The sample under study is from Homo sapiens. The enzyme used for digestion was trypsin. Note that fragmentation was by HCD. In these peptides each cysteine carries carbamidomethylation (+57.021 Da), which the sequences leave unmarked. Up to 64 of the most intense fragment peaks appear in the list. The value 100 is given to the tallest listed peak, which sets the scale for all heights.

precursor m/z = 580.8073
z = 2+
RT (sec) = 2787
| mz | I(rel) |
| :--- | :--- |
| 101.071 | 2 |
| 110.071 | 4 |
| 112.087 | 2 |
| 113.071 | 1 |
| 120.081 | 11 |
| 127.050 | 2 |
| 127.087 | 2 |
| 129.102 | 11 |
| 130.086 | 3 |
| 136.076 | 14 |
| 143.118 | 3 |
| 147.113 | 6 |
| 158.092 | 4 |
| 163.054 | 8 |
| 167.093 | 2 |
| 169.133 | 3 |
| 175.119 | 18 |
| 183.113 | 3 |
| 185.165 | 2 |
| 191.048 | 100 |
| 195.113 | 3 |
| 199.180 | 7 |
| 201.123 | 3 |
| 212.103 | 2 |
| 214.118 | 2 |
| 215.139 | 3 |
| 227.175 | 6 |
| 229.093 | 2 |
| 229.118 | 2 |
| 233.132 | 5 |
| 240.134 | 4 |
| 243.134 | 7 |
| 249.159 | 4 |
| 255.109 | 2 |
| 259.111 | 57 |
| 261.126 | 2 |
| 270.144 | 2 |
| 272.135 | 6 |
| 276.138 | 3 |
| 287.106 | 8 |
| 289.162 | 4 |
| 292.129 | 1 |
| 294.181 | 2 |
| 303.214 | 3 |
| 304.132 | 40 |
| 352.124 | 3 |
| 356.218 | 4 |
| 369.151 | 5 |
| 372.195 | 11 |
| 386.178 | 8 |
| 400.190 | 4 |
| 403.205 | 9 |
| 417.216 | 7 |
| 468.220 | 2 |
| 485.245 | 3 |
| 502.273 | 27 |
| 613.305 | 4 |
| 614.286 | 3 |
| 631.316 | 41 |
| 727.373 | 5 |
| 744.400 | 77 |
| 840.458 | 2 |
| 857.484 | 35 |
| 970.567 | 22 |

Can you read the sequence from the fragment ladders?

In neutral form, the 2+ precursor at m/z 580.8073 has a mass of 1159.600 Da.

Reading the y ions from the C-terminus, with water plus a proton (19.018) as the start:
y1 175.119: +156.101 = R
y2 289.162: +114.043 = N
y3 403.205: +114.043 = N
y4 502.273: +99.068 = V
y5 631.316: +129.043 = E
y6 744.400: +113.084 = L/I
y7 857.484: +113.084 = L/I
y8 970.567: +113.083 = L/I
What is left from the last y ion to MH+: 190.04 = M(+15.99) with the terminal +43.01

Beginning at a proton (1.007), read the b ions from the N-terminus:
b1 191.048: +190.041 = M(+15.99) with the terminal +43.01
b2 304.132: +113.084 = L/I
b3 417.216: +113.084 = L/I

The matching sequence is (carb)-M(ox)ILLEVNNR, which has a calculated mass of 1159.602 Da. The ladders do not distinguish L from I.

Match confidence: 0.99
Labelled peaks:
112.087: immonium R-NH3
158.092: y1-NH3
163.054: a1
175.119: y1
191.048: b1
199.180: internal IL-CO
201.123: internal EV-CO
214.118: internal VN
215.139: internal LE-CO
227.175: internal IL
229.093: internal NN
229.118: internal EV
240.134: b2-CH4SO
243.134: internal LE
272.135: y2-NH3
276.138: a2
289.162: y2
304.132: b2
356.218: internal LLE
386.178: y3-NH3
403.205: y3
417.216: b3
485.245: y4-NH3
502.273: y4
613.305: y5-H2O
614.286: y5-NH3
631.316: y5
727.373: y6-NH3
744.400: y6
840.458: y7-NH3
857.484: y7
970.567: y8